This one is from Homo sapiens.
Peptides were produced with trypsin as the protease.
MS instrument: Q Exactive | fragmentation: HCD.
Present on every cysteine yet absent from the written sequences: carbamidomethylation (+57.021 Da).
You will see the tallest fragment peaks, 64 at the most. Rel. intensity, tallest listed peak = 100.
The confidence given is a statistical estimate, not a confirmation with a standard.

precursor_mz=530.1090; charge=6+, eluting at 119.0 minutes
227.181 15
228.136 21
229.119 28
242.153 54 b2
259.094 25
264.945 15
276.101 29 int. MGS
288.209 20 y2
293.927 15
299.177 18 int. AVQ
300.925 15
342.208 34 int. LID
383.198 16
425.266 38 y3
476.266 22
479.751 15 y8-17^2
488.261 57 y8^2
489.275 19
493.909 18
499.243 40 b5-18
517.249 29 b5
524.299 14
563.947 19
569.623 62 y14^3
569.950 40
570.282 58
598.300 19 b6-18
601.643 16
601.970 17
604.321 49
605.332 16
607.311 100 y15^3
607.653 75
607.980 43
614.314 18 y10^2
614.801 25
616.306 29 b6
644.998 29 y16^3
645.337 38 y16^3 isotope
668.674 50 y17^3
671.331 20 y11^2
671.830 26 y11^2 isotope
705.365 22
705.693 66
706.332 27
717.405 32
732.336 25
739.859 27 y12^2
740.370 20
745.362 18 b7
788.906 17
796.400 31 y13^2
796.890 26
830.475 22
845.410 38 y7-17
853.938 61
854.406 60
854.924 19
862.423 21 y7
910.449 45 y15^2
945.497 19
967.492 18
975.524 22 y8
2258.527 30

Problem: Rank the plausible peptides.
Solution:
  IQMGSVEEAVQALIDLHNHDLGENHHLR, probability 99%

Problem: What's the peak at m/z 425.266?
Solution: The signal at m/z 425.266 corresponds to y3, namely the last 3 residues (HLR), charge 1+.

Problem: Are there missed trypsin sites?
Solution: No missed cleavages.